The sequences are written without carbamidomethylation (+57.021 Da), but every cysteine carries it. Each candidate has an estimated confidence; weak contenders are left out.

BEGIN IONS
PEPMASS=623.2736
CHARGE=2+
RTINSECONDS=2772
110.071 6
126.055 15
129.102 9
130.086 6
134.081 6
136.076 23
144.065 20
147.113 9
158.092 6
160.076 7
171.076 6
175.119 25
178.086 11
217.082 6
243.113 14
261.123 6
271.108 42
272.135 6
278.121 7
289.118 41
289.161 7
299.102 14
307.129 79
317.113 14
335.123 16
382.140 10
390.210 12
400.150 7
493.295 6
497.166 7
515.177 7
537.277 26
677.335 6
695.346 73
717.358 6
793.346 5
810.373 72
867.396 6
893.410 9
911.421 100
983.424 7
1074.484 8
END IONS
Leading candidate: [Acetyl]-EYTDASFTNR
Confidence: firm, 99%
Also possible: none found
Elemental formula: C53H76N14O21 | Calculated mass: 1244.5309 Da | Error: +1.4 ppm | Matched intensity: 67% | Bonds covered: 8 of 9 | Taxon: Homo sapiens | Precursor neutral mass: 1244.533 Da
Ions assigned: 175.119 = y1 +R, 289.161 = y2 +N, 390.210 = y3 +T, 537.277 = y4 +F, 695.346 = y6 +AS, 810.373 = y7 +D, 911.421 = y8 +T, 1074.484 = y9 +Y, 335.123 = b2 +[Acetyl]-EY, 158.092 = y1-NH3, 272.135 = y2-NH3, 677.335 = y6-H2O, 793.346 = y7-NH3, 893.410 = y8-H2O, 317.113 = b2-H2O, 144.065 = a1, 307.129 = a2, 217.082 = internal TD, 136.076 = immonium Y

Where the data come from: The sample was obtained from Homo sapiens. The proteins were cleaved with trypsin. Method used for fragmentation: HCD.